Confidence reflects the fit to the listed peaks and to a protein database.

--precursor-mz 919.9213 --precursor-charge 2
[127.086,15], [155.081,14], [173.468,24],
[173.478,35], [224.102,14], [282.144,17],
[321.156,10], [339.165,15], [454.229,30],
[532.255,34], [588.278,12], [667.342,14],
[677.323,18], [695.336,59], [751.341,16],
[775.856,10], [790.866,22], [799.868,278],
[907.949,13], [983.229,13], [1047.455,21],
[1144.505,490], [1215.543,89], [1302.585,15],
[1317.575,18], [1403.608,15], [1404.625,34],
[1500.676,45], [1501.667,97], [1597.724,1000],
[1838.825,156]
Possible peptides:
#1 GPSPPSTAPGGSGAGEERMP (90%)
Modifications: none; Calculated mass: 1837.8265 Da; Explained intensity: 77%; Bond coverage: 7 of 19; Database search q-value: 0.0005; Protein match: Interleukin-2 receptor subunit beta (IL2RB, P14784); Position in protein: 437-456; Species: Homo sapiens; Observed mass: 1837.828 Da
Annotated peaks: 127.09 = a2, 155.08 = b2, 224.10 = b3-18, 282.14 = int PSP, 321.16 = b4-18, 339.17 = b4, 454.23 = int PPSTA, 532.26 = y4, 667.34 = a8, 677.32 = b8-18, 695.34 = b8, 1047.46 = y11, 1144.51 = y12, 1215.54 = y13, 1500.68 = y16, 1597.72 = y17, 1838.83 = prec

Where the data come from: The biological material was derived from Homo sapiens. The sample: material: B lymphoblastoid cells (EBV-transformed), HLA-DQ8 immunopurified peptides; extract: anti-HLA-DQ immunoaffinity, acid elution. There was no protease digestion in this experiment. These spectra were measured on Orbitrap Fusion.